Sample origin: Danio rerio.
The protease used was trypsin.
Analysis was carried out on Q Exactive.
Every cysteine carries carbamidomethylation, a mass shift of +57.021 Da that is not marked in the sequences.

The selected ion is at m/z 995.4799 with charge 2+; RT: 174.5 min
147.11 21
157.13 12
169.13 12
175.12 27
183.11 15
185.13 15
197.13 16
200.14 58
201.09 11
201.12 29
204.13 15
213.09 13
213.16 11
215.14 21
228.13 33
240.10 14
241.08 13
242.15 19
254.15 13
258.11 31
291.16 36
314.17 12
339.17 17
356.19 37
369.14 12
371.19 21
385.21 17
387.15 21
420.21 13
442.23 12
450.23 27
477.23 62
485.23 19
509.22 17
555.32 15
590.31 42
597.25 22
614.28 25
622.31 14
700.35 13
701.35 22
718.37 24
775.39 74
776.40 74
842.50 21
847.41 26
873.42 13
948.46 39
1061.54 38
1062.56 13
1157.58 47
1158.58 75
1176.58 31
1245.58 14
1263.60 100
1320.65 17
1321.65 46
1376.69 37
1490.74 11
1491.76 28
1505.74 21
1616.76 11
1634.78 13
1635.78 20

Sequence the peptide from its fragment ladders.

The precursor ion (m/z 995.4799, charge 2+) has a neutral mass of 1988.945 Da.

y-ion ladder, read starting at the C-terminus, from H2O plus a proton (19.018):
y1 147.11: +128.09 = K
y2 204.13: +57.02 = G
y3 291.16: +87.03 = S
y4 420.21: +129.05 = E
y5 477.23: +57.02 = G
y6 590.31: +113.08 = L/I
y7 718.37: +128.06 = Q
y8 847.41: +129.04 = E
y9 948.46: +101.05 = T
y10 1061.54: +113.08 = L/I
y11 1176.58: +115.04 = D
y12 1263.60: +87.02 = S
y13 1376.69: +113.09 = L/I
y14 1505.74: +129.05 = E
y15 1634.78: +129.04 = E
End of the y ladder to MH+: 355.17 = residues not identified by this step

b ions read from the N-terminal end; the starting point is a proton (1.007):
b2 228.13: +227.12 = maybe A + R, or L/I + N, or Q + V; order not shown
b3 356.19: +128.06 = Q
b4 485.23: +129.04 = E
b5 614.28: +129.05 = E

So far the sequence reads [227.12 Da]QEELSDLTEQLGESGK, with masses in place of the unread parts. Read L as L or I.

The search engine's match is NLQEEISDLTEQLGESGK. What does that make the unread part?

NL weighs 227.127, for the gap of 227.12.
Peptide mass: 1988.954 Da (calculated).

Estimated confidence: fairly confident, 90%
Annotated peaks: y1 (147.11), internal-IS-H2O (183.11), internal-LT-H2O (197.13), a2 (200.14), internal-IS (201.12), y2 (204.13), internal-LT (215.14), b2 (228.13), internal-QE-H2O (240.10), internal-LQ (242.15), internal-QE (258.11), y3 (291.16), b3-NH3 (339.17), b3 (356.19), internal-QEE-H2O (369.14), internal-LQE (371.19), internal-QEE (387.15), y4 (420.21), y5 (477.23), b4 (485.23), y6 (590.31), b5-NH3 (597.25), b5 (614.28), y7-H2O (700.35), y7-NH3 (701.35), y7 (718.37), y8 (847.41), y9 (948.46), y10 (1061.54), y11 (1176.58), y12-H2O (1245.58), y12 (1263.60), y13 (1376.69), y14 (1505.74), y15-H2O (1616.76), y15 (1634.78), y15 13C (1635.78)